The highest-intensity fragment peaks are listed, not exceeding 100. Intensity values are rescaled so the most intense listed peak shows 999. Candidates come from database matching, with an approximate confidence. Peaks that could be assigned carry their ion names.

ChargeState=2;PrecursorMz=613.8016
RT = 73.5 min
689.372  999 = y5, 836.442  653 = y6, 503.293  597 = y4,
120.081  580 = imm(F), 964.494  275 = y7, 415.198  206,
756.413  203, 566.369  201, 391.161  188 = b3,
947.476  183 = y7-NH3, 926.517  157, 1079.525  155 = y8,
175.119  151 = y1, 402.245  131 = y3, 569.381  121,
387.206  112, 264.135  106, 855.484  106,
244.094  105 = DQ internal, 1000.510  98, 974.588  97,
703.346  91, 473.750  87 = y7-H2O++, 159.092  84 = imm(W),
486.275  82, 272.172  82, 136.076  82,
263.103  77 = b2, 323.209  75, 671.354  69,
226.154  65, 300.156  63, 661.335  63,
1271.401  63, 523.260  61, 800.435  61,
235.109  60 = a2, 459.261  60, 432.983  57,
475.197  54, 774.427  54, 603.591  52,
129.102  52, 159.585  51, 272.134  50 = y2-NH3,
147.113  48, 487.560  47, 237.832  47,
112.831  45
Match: FDQFWTINR
ID confidence: 99%
Calculated mass: 1225.5880 Da
Matched intensity: 61%
Source protein: Autophagy protein 5 (Atg5, Q3MQ06)
Protein positions: 162-170
Organism: Rattus norvegicus
Neutral mass: 1225.589 Da
Residues the ladder does not order: I7-N8

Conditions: The origin of the sample is Rattus norvegicus. Peptides were produced with trypsin as the protease. Acquired on Orbitrap Exploris 480 with HCD.